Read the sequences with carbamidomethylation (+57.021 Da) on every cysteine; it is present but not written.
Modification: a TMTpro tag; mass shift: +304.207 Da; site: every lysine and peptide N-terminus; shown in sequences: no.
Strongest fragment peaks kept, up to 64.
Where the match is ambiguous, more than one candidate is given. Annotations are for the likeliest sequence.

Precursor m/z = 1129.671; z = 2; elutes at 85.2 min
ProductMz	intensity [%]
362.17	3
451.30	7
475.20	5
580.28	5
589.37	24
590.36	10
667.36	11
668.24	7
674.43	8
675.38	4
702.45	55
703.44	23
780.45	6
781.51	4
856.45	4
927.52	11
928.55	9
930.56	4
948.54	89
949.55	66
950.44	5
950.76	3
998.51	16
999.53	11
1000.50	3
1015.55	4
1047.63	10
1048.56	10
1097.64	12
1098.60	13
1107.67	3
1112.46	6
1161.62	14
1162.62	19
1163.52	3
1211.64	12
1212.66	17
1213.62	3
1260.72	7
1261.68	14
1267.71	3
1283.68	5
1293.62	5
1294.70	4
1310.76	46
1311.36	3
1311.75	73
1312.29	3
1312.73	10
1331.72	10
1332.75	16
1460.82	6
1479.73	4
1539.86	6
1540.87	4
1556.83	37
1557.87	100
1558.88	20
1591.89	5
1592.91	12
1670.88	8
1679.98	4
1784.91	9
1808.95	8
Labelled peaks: 362.17 [b1]; 451.30 [y1]; 475.20 [b2]; 580.28 [y2]; 589.37 [b3]; 590.36 [b3 M+1]; 667.36 [y3]; 674.43 [a4]; 702.45 [b4]; 703.44 [b4 M+1]; 780.45 [y4]; 856.45 [b6]; 927.52 [b7]; 928.55 [b7 M+1]; 930.56 [y6-H2O]; 948.54 [y6]; 949.55 [y6 M+1]; 998.51 [b8]; 999.53 [b8 M+1]; 1047.63 [y7]; 1097.64 [b9]; 1161.62 [y8]; 1211.64 [b10]; 1260.72 [y9]; 1293.62 [b11-NH3]; 1294.70 [b11-NH3 M+1]; 1310.76 [b11]; 1331.72 [y10]; 1460.82 [b13-H2O]; 1539.86 [y13-NH3]; 1540.87 [y13-NH3 M+1]; 1556.83 [y13]; 1591.89 [b14]
ID: GINLPGAAVNVPALSEK (almost certain)
Protein: Pyruvate kinase (KY5_5549c, A0A291QGB3)
Position in protein: 155-171
Stretches of unproven order: P5-G6, P12-A13

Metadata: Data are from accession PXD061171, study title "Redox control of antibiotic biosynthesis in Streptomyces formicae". The sample was obtained from Streptomyces formicae. Sample conditions: material: whole-cell biomass; medium: SFM agar; time: 5 days growth. Digestion enzyme: trypsin. Mass spectrometer: Orbitrap Eclipse. Fragmentation method: CID. Low-resolution MS/MS; allow 0.5 m/z on fragment masses.